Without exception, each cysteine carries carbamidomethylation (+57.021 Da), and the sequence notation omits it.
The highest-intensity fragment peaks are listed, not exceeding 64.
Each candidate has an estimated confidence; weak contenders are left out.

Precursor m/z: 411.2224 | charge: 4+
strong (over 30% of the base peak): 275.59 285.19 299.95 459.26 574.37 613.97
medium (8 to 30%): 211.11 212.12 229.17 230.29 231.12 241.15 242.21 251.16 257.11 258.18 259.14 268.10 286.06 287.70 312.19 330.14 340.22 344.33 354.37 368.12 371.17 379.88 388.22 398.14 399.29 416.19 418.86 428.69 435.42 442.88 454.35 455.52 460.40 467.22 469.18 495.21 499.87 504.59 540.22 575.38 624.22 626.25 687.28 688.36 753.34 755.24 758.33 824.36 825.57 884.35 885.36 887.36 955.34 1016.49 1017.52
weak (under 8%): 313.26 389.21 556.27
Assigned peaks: {"574.37": "y5", "613.97": "y11²⁺", "459.26": "y4", "416.19": "b3", "257.11": "b4²⁺ or y2-H2O", "230.29": "y4²⁺", "687.28": "y6", "388.22": "y3", "884.35": "b7", "1016.49": "y9", "758.33": "y7", "575.38": "y5 iso1", "442.88": "b7²⁺", "344.33": "y6²⁺", "379.88": "y7²⁺", "755.24": "b6", "955.34": "b8", "460.40": "y4 iso1", "688.36": "y6 iso1", "1017.52": "y9 iso1", "626.25": "b5", "887.36": "y8", "398.14": "b3-H2O", "885.36": "b7 iso1", "495.21": "b4-H2O", "389.21": "y3 iso1"}
Likeliest peptide: MFHPIEEALDALKK
Conf.: confident
Calculated monoisotopic mass: 1640.8596 Da
Error: +0.5 ppm
Explained intensity: 44%
Backbone bonds with an ion: 8 of 13
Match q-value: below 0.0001
Taxon: Bacillus subtilis
Neutral mass: 1640.860 Da
Order not fixed by the main ion series: M1-H3, P4-I5, L12-K14

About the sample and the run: The sample comes from Bacillus subtilis subsp. subtilis NCIB 3610 = ATCC 6051 = DSM 10. Digestion of the proteins employed trypsin. The technique used to fragment the peptides was HCD. Low-resolution MS/MS; allow 0.5 m/z on fragment masses.